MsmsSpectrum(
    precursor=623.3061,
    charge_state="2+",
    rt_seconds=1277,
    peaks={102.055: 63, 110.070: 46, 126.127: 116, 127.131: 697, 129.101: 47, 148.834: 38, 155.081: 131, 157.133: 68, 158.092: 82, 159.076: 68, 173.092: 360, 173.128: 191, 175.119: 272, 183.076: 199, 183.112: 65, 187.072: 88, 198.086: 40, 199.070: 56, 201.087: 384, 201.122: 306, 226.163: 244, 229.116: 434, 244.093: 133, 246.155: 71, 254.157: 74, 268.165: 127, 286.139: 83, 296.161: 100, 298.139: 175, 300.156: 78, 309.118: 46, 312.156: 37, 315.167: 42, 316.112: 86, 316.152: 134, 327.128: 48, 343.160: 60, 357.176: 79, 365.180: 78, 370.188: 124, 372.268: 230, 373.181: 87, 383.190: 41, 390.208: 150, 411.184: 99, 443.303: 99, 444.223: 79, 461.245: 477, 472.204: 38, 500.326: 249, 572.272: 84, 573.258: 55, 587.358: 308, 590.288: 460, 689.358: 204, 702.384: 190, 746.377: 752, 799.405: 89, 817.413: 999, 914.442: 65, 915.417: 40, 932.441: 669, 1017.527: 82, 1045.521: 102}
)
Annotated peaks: 175.119 (y1 +R), 246.155 (y2 +A), 390.208 (y4 +GS), 461.245 (y5 +A), 590.288 (y6 +E), 689.358 (y7 +V), 746.377 (y8 +G), 817.413 (y9 +A), 932.441 (y10 +D), 1045.521 (y11 +I), 201.087 (b2 +EA), 158.092 (y1-NH3), 373.181 (y4-NH3), 444.223 (y5-NH3), 572.272 (y6-H2O), 573.258 (y6-NH3), 365.180 (y8-NH3²⁺), 799.405 (y9-H2O), 915.417 (y10-NH3), 183.076 (b2-H2O), 296.161 (b3-H2O), 411.184 (b4-H2O), 102.055 (a1), 173.092 (a2), 159.076 (internal SA), 187.072 (internal DA), 201.122 (internal ID-CO), 229.116 (internal ID), 244.093 (internal DAG), 286.139 (internal GVE), 300.156 (internal AID), 343.160 (internal DAGV), 357.176 (internal IDAG)
Assignment: EAIDAGVEAGSAR - confident, 99%
Modifications: none
Calculated mass: 1244.5997 Da
Matched intensity: 65%
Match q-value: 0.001
From protein: MerR family transcriptional regulator (KCV87_21075, A0AA45R7R5)
Species: Actinosynnema pretiosum
Precursor neutral mass: 1244.598 Da

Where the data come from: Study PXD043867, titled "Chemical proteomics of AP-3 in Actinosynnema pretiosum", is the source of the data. The sample was taken from Actinosynnema pretiosum. Conditions of this sample: strain: ATCC 31280; material: mycelium cell lysate; genotype: wild type; extract: photoaffinity probe pull-down, streptavidin enrichment; tmt mix: dead-YNE control probe (126) and QG-YNE AP-3 probe (127). The proteins had been digested by trypsin. Which instrument and fragmentation? Orbitrap Fusion Lumos and HCD.